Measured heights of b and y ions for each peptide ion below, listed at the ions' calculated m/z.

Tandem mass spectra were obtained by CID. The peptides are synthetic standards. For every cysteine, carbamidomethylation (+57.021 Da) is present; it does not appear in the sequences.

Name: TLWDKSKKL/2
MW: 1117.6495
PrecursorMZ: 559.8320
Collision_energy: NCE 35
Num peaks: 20
215.139 16 b2
260.197 15 y2
302.213 3 y5 2+
322.674 2 b5 2+
359.727 1 y6 2+
366.190 7 b6 2+
388.292 4 y3
401.218 6 b3
430.237 4 b7 2+
452.766 100 y7 2+
475.324 11 y4
494.285 96 b8 2+
509.308 11 y8 2+
516.245 19 b4
603.419 28 y5
644.340 7 b5
718.446 22 y6
731.372 7 b6
859.467 29 b7
904.525 53 y7

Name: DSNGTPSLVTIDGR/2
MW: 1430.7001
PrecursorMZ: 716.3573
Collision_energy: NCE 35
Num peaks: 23
232.140 2 y2
347.167 6 y3
374.131 2 b4
430.745 2 y8 2+
460.251 4 y4
475.178 16 b5
479.272 1 y9 2+
529.796 1 y10 2+
561.299 22 y5
615.328 5 y12 2+
658.844 2 y13 2+
659.263 3 b7
660.367 10 y6
772.347 3 b8
773.452 3 y7
860.484 2 y8
871.416 9 b9
957.536 100 y9
972.463 2 b10
1058.584 4 y10
1085.547 4 b11
1115.605 5 y11
1200.574 3 b12

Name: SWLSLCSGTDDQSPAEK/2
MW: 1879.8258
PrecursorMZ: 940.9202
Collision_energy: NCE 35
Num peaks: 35
274.119 8 b2
276.155 2 y2
347.193 3 y3
387.203 9 b3
444.245 59 y4
445.199 10 y8 2+
474.235 9 b4
524.233 2 y10 2+
531.277 35 y5
587.319 9 b5
647.764 6 y12 2+
659.336 12 y6
704.306 6 y13 2+
747.349 18 b6
774.363 25 y7
804.365 65 y15 2+
834.381 10 b7
889.390 27 y8
891.403 6 b8
897.404 4 y16 2+
990.437 24 y9
992.451 5 b9
1047.459 64 y10
1107.478 12 b10
1134.491 81 y11
1222.505 13 b11
1294.522 100 y12
1350.563 20 b12
1407.606 26 y13
1437.595 35 b13
1494.638 53 y14
1534.648 1 b14
1605.685 5 b15
1607.722 6 y15
1734.728 12 b16

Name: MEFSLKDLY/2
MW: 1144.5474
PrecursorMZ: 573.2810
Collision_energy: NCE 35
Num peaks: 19
182.081 27 y1
261.090 50 b2
295.165 5 y2
408.159 14 b3
410.192 3 y3
426.202 4 b7 2+
443.239 7 y7 2+
482.744 21 b8 2+
495.191 7 b4
507.761 2 y8 2+
538.287 18 y4
608.275 8 b5
651.371 15 y5
736.370 5 b6
738.403 27 y6
851.397 10 b7
885.472 100 y7
964.481 91 b8
1014.514 8 y8

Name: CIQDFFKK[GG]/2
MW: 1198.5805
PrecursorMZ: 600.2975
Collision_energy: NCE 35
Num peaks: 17
261.156 44 y1
274.122 32 b2
342.197 4 y4 2+
389.251 44 y2
402.181 35 b3
463.740 6 y6 2+
470.223 3 b7 2+
517.208 35 b4
520.282 8 y7 2+
536.319 68 y3
664.276 25 b5
683.388 52 y4
798.414 95 y5
811.344 26 b6
926.473 100 y6
939.439 17 b7
1039.557 2 y7

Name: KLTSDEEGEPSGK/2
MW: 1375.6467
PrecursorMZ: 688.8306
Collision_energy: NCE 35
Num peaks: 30
204.134 3 y2
242.186 7 b2
291.166 7 y3
343.234 3 b3
352.167 4 y7 2+
388.219 100 y4
430.266 1 b4
474.201 2 y9 2+
495.225 1 b9 2+
517.262 4 y5
543.751 6 b10 2+
545.293 31 b5
568.241 3 y11 2+
574.283 42 y6
587.267 7 b11 2+
615.778 8 b12 2+
624.783 10 y12 2+
674.336 8 b6
703.326 17 y7
803.378 24 b7
832.368 33 y8
860.400 7 b8
947.395 16 y9
989.442 96 b9
1034.427 34 y10
1086.495 4 b10
1135.475 75 y11
1173.527 9 b11
1230.548 11 b12
1248.559 49 y12

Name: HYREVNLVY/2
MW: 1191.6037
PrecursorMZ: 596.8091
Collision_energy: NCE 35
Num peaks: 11
281.150 2 y2
301.130 1 b2
400.196 9 b6 2+
457.231 73 b3
506.272 100 b8 2+
685.342 2 b5
799.385 3 b6
892.489 2 y7
912.469 10 b7
1011.537 3 b8
1055.552 2 y8

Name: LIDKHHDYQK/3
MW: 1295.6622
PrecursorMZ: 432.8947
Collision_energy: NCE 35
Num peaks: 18
147.113 2 y1
227.175 8 b2
275.171 1 y2
342.202 5 b3
345.664 25 y5 2+
372.711 3 b6 2+
414.193 12 y6 2+
438.235 4 y3
470.297 2 b4
478.241 19 y7 2+
511.756 3 b8 2+
535.754 100 y8 2+
553.262 10 y4
575.786 18 b9 2+
592.296 44 y9 2+
607.356 1 b5
690.321 5 y5
827.379 6 y6

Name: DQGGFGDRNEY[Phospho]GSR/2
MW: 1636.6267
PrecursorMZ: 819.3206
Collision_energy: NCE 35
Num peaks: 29
262.151 1 y2
301.114 2 b3
319.172 6 y3
417.180 1 b8 2+
481.198 31 y7 2+
505.204 3 b5
538.711 4 y8 2+
562.226 29 b6
567.222 13 y9 2+
640.756 12 y10 2+
660.238 4 b11 2+
669.267 22 y11 2+
677.253 11 b7
688.749 10 b12 2+
691.245 8 y5
697.778 68 y12 2+
732.265 4 b13 2+
761.807 100 y13 2+
805.288 16 y6
833.354 7 b8
947.397 5 b9
961.389 49 y7
1076.439 27 b10
1133.437 4 y9
1319.469 5 b11
1337.527 2 y11
1376.490 3 b12
1394.548 2 y12
1463.522 3 b13

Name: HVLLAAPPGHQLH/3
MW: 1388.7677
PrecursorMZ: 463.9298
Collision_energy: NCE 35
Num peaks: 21
156.077 5 y1
237.135 8 b2
267.674 2 b5 2+
303.192 2 b6 2+
344.680 6 y6 2+
350.219 3 b3
351.719 3 b7 2+
393.206 100 y7 2+
397.219 1 y3
428.725 8 y8 2+
497.285 1 b10 2+
520.785 4 y10 2+
534.340 19 b5
561.314 4 b11 2+
577.327 29 y11 2+
591.300 4 y5
605.377 70 b6
617.856 8 b12 2+
626.862 6 y12 2+
688.353 35 y6
785.405 14 y7

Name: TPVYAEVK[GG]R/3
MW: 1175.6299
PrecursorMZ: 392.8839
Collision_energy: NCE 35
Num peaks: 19
175.119 19 y1
199.108 17 b2
209.132 7 y2 2+
258.666 32 y3 2+
298.176 9 b3
323.188 6 y4 2+
358.706 7 y5 2+
417.257 74 y2
440.238 23 y6 2+
461.239 12 b4
489.772 49 y7 2+
501.766 3 b8 2+
516.325 36 y3
532.277 100 b5
538.298 45 y8 2+
645.368 8 y4
661.319 49 b6
716.405 10 y5
760.388 4 b7

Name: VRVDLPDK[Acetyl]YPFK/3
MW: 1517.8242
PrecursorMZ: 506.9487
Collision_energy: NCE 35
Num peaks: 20
292.182 3 b5 2+
294.181 1 y2
340.708 7 b6 2+
362.705 5 y5 2+
391.234 15 y3
398.222 4 b7 2+
468.745 100 y7 2+
470.272 7 b4
483.274 21 b8 2+
525.287 3 y8 2+
554.297 13 y4
564.806 12 b9 2+
583.356 66 b5
613.332 2 b10 2+
686.867 8 b11 2+
724.403 8 y5
795.436 2 b7
839.430 12 y6
936.483 6 y7
965.541 1 b8

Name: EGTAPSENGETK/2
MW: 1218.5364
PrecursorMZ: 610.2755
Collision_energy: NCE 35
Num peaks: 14
248.160 3 y2
288.119 3 b3
359.156 8 b4
431.201 35 y8 2+
434.225 3 y4
466.720 5 y9 2+
517.243 2 y10 2+
548.267 6 y5
677.310 3 y6
764.342 5 y7
843.348 4 b9
861.395 100 y8
932.432 7 y9
972.391 2 b10

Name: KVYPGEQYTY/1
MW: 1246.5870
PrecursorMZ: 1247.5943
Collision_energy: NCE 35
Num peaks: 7
674.351 10 b6
802.409 9 b7
857.368 100 y7
965.473 18 b8
1020.431 65 y8
1066.520 22 b9
1119.499 2 y9